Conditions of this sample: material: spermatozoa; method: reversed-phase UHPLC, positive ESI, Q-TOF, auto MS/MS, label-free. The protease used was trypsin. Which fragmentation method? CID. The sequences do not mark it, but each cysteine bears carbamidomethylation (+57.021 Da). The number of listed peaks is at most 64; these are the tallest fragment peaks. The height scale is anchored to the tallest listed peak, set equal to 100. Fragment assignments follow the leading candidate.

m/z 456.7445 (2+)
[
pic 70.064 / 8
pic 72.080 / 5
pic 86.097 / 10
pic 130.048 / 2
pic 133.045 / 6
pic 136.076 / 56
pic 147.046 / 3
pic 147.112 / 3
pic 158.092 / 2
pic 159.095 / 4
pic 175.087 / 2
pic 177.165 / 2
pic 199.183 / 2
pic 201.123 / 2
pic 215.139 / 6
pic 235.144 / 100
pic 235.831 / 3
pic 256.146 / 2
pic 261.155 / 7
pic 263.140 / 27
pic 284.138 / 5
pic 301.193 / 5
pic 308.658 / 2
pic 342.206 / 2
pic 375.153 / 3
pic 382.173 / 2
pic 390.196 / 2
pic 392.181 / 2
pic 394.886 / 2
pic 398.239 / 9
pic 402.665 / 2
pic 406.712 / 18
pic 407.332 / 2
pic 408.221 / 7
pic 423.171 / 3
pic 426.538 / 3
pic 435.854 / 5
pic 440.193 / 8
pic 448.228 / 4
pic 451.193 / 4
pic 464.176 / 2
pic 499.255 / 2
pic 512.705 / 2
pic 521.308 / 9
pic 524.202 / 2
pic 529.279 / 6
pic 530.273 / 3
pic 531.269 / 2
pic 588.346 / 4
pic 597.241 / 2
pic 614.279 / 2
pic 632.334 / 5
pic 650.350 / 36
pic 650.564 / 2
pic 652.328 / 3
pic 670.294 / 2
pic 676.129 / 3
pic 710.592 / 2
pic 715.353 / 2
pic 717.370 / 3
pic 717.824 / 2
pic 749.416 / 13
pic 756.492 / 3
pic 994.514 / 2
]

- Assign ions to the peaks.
  y1 at 147.11, y2 at 261.16, y3 at 408.22, y4 at 521.31, y5 at 650.35, y6 at 749.42, b2 at 263.14, b3 at 392.18, b5 at 652.33, y5-H2O at 632.33, a2 at 235.14, parent-NH3++ at 448.23, V immonium at 72.08, L/I immonium at 86.10, Y immonium at 136.08

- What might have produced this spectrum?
  YVELFNK - 0.99

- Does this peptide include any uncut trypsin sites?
  Missed cleavages: none.

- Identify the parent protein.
  Angiotensin-converting enzyme (ACE, F6ZSR4), residues 825 to 831.

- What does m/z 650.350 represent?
  The ion at m/z 650.350 is y5, corresponding to the last 5 residues (ELFNK), charge 1+.